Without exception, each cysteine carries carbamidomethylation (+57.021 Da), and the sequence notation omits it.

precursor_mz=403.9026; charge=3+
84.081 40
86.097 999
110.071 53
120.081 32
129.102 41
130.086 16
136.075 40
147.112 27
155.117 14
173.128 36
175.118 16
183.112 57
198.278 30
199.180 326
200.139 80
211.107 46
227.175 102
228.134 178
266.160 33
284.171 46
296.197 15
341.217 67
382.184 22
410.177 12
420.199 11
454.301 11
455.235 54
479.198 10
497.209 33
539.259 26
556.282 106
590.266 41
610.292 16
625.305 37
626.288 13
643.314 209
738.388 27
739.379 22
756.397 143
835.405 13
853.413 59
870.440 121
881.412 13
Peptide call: LILNLSTGNHK
Conf.: 0.99
Modifications: none
Molecular formula: C53H92N16O16
Theoretical neutral mass: 1208.6877 Da
Precursor mass error: -1.4 ppm
Intensity explained: 86%
Bonds covered: 8 of 10
Taxon: Schistosoma mansoni
Neutral mass: 1208.686 Da
Order not fixed by the main ion series: G8-N9
Peak annotations:
84.08  imm(K-NH3)
86.10  imm(L/I)
110.07  imm(H)
129.10  y1-H2O
130.09  y1-NH3
147.11  y1
199.18  a2
200.14  int. LN-CO
227.18  b2
228.13  int. LN
266.16  y2-H2O
284.17  y2
341.22  int. ILN
410.18  int. TGNH
454.30  b4
455.24  y4
539.26  y5-NH3
556.28  y5
625.31  y6-H2O
626.29  y6-NH3
643.31  y6
738.39  y7-H2O
756.40  y7
853.41  y8-NH3
870.44  y8

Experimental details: Taxonomy: Schistosoma mansoni. Experimental condition: material: esophageal fragment of adult worm; time: adult, 45 days after mouse infection. Digestion enzyme: trypsin. Data acquired on Q Exactive HF.